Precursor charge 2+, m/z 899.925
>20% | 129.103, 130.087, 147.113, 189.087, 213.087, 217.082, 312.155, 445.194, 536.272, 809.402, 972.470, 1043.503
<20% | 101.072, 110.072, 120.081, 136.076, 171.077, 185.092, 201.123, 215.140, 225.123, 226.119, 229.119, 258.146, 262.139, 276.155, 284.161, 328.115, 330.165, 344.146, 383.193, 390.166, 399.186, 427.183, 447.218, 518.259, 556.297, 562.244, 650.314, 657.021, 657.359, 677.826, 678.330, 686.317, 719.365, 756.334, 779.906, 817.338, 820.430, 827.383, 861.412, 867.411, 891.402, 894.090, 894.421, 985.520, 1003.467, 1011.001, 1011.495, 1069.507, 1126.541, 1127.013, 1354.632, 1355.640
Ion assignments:
147.113 y1
276.155 y2
536.272 y4
809.402 y7
972.470 y8
1043.503 y9
1354.632 y12
677.826 y12++
217.082 b2
330.165 b3
445.194 b4
756.334 b7
827.383 b8
129.103 y1-H2O
130.087 y1-NH3
258.146 y2-H2O
518.259 y4-H2O
312.155 b3-H2O
427.183 b4-H2O
189.087 a2
891.402 precursor-NH3++
185.092 internal DP-CO
201.123 internal DI-CO
213.087 internal DP
229.119 internal DI
284.161 internal SVP
328.115 internal DPD
344.146 internal DID
383.193 internal PDVA
390.166 internal PYE
136.076 Y immonium
678.330 y12++ isotope
1355.640 y12 isotope
Top hit: TDIDPDVAYSSVPYEK
How sure: 99%
PTMs: none | Calculated monoisotopic mass: 1797.8309 Da | Source protein: Leukotriene A-4 hydrolase (LTA4H, P09960) | Position in protein: 371-386 | Species: Homo sapiens | Order taken from the database: T1-D2, P5-V7, S10-V12, P13-Y14

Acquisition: Taxon: Homo sapiens. Experimental condition: method: Q Exactive, LC-MS/MS. Ions fragmented via HCD.